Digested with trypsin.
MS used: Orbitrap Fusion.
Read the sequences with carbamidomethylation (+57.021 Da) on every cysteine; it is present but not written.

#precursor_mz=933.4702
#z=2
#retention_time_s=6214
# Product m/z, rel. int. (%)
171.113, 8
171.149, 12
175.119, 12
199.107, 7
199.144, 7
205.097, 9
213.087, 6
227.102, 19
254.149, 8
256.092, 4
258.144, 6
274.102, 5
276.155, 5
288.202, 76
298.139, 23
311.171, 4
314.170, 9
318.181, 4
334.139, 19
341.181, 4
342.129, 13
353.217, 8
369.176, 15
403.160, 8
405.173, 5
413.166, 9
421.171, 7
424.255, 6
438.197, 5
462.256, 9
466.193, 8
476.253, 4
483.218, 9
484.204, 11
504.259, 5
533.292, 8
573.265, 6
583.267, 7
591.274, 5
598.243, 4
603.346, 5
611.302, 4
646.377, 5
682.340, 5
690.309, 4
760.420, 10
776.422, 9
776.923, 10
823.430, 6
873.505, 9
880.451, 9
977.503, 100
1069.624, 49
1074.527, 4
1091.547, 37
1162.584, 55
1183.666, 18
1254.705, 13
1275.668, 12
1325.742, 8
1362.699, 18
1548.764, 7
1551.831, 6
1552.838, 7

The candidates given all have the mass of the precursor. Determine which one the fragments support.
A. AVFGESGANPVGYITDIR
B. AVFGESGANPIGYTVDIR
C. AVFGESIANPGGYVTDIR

AVFGESIANPGGYVTDIR, choice C.

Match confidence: secure
Fragment matches: 175.119 -> y1, 288.202 -> y2, 603.346 -> y5, 823.430 -> y7, 880.451 -> y8, 977.503 -> y9, 1091.547 -> y10, 1162.584 -> y11, 1275.668 -> y12, 1362.699 -> y13, 1548.764 -> y15, 171.113 -> b2, 318.181 -> b3, 591.274 -> b6, 1074.527 -> y10-NH3, 573.265 -> b6-H2O, 205.097 -> internal-FG, 256.092 -> internal-GES-H2O, 274.102 -> internal-GES, 334.139 -> internal-FGE, 421.171 -> internal-FGES
Likely also present: VVDPEAANPVLNLASVEK, 2+, precursor 933.00. Ions: 199.144 -> b2, 276.155 -> y2, 314.170 -> b3, 462.256 -> y4, 533.292 -> y5, 611.302 -> b6, 646.377 -> y6, 682.340 -> b7, 760.420 -> y7, 873.505 -> y8, 1069.624 -> y10, 1183.666 -> y11, 1254.705 -> y12, 1325.742 -> y13, 1551.831 -> y15